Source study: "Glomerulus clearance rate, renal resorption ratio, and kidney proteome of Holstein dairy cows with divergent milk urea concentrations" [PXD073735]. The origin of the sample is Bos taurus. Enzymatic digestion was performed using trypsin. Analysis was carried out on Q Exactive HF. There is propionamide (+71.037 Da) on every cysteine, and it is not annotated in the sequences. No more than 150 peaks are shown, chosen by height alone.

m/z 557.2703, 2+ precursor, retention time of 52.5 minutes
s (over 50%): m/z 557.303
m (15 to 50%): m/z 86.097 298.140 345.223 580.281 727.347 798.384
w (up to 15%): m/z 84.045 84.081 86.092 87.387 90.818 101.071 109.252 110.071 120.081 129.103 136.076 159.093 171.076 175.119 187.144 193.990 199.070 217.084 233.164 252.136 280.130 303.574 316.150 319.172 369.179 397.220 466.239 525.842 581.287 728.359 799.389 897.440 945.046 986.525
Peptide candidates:
  ESVAFNFGSR [99%]
Modifications: none; Chemical formula: C49H72N14O16; Theoretical neutral mass: 1112.5251 Da; Precursor mass error: +0.9 ppm; Intensity explained: 37%; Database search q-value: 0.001; Precursor neutral mass: 1112.526 Da
Peak annotations:
E-H2O immonium: 84.045
F immonium: 120.081
y_1+: 175.119
b_2-H2O+: 199.070
b_2+: 217.084
b_3-H2O+: 298.140
b_3+: 316.150
y_3+: 319.172
b_4-H2O+: 369.179
y_4+: 466.239
y_5+: 580.281
y_5+ isotope: 581.287
y_6+: 727.347
y_7+: 798.384
y_7+ isotope: 799.389
y_8+: 897.440